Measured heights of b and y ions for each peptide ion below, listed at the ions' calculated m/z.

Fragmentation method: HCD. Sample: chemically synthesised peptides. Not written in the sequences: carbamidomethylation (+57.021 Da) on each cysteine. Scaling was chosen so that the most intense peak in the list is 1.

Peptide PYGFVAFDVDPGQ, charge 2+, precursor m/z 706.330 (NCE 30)
147.08, 0.32 = y1
204.10, 0.17 = y2
261.12, 0.05 = b2
301.15, 1.00 = y3
318.14, 0.10 = b3
416.18, 0.17 = y4
465.21, 0.19 = b4
564.28, 0.16 = b5
630.27, 0.02 = y6
635.32, 0.15 = b6
782.39, 0.08 = b7
897.41, 0.10 = b8
996.48, 0.02 = b9
1111.51, 0.15 = b10

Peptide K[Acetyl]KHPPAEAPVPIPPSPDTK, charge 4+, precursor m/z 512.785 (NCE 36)
147.11, 0.10 = y1
248.16, 0.36 = y2
299.21, 0.03 = b2
322.67, 0.05 = y6^2
363.19, 0.01 = y3
371.19, 0.42 = y7^2
415.73, 0.04 = b7^2
436.27, 0.02 = b3
451.25, 0.64 = b8^2
460.24, 0.28 = y4
499.77, 0.87 = b9^2
501.29, 0.01 = b14^3
533.32, 0.09 = b4
547.27, 0.12 = y5
549.31, 0.98 = b10^2
597.84, 0.11 = b11^2
644.33, 0.41 = y6
654.38, 0.03 = b12^2
741.38, 1.00 = y7
830.45, 0.06 = b7
901.49, 0.20 = b8
951.51, 0.02 = y9
998.54, 0.03 = b9
1097.61, 0.09 = b10

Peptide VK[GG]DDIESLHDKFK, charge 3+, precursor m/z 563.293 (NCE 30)
147.11, 0.19 = y1
294.18, 0.16 = y2
337.68, 0.23 = y5^2
342.21, 0.11 = b2
394.23, 0.05 = y6^2
407.70, 0.02 = b6^2
422.28, 0.16 = y3
437.74, 0.18 = y7^2
451.22, 0.02 = b7^2
457.24, 0.05 = b3
502.26, 0.07 = y8^2
537.30, 0.23 = y4
558.81, 0.20 = y9^2
572.27, 0.13 = b4
576.29, 0.03 = b9^2
616.32, 0.15 = y10^2
633.80, 0.07 = b10^2
673.83, 1.00 = y11^2
685.35, 0.14 = b5
697.85, 0.07 = b11^2
771.38, 0.09 = b12^2
794.90, 0.50 = y12^2
814.39, 0.08 = b6
874.48, 0.22 = y7
901.43, 0.07 = b7
1003.52, 0.12 = y8
1014.51, 0.04 = b8
1116.60, 0.02 = y9
1231.63, 0.03 = y10
1346.66, 0.02 = y11

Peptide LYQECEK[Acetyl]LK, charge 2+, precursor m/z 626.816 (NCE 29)
147.11, 0.01 = y1
277.15, 0.51 = b2
360.19, 0.21 = y5^2
405.21, 0.24 = b3
430.30, 0.41 = y3
488.74, 0.35 = y7^2
534.26, 0.08 = b4
559.34, 0.31 = y4
570.27, 0.27 = y8^2
694.29, 0.01 = b5
719.38, 0.75 = y5
823.33, 0.04 = b6
848.42, 1.00 = y6
976.48, 0.74 = y7
1106.52, 0.02 = b8
1139.54, 0.17 = y8

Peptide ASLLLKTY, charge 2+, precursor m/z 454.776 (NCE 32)
159.08, 0.46 = b2
182.08, 0.29 = y1
272.16, 0.21 = b3
283.13, 0.37 = y2
319.20, 0.05 = y5^2
375.74, 0.04 = y6^2
385.24, 0.12 = b4
411.22, 1.00 = y3
498.33, 0.03 = b5
524.31, 0.95 = y4
637.39, 0.67 = y5
727.47, 0.08 = b7
750.48, 0.19 = y6
837.51, 0.07 = y7

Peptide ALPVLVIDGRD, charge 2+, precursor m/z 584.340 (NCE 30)
185.13, 0.13 = b2
282.18, 0.08 = b3
347.17, 0.26 = y3
462.19, 0.19 = y4
492.28, 1.00 = y9^2
494.33, 0.05 = b5
548.82, 0.02 = y10^2
575.28, 0.50 = y5
593.40, 0.04 = b6
674.35, 0.59 = y6
787.43, 0.96 = y7
886.50, 0.16 = y8
983.55, 0.33 = y9

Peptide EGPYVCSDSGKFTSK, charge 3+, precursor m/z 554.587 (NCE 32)
147.11, 0.06 = y1
187.07, 0.02 = b2
234.14, 0.06 = y2
335.19, 0.05 = y3
377.71, 0.09 = y7^2
435.22, 0.02 = y8^2
478.74, 0.11 = y9^2
482.26, 0.07 = y4
558.75, 1.00 = y10^2
608.29, 0.43 = y11^2
610.36, 0.02 = y5
667.38, 0.06 = y6
689.82, 0.17 = y12^2
738.35, 0.08 = y13^2
754.41, 0.09 = y7
766.86, 0.02 = y14^2
869.44, 0.09 = y8
956.47, 0.16 = y9
1116.50, 0.08 = y10
1215.57, 0.02 = y11

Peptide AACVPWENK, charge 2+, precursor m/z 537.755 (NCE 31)
143.08, 0.11 = b2
147.11, 0.03 = y1
261.16, 0.10 = y2
303.11, 0.39 = b3
337.17, 0.03 = y5^2
390.20, 0.09 = y3
402.18, 0.02 = b4
466.72, 0.02 = y7^2
576.28, 0.06 = y4
673.33, 1.00 = y5
772.40, 0.15 = y6
932.43, 0.12 = y7
1003.47, 0.02 = y8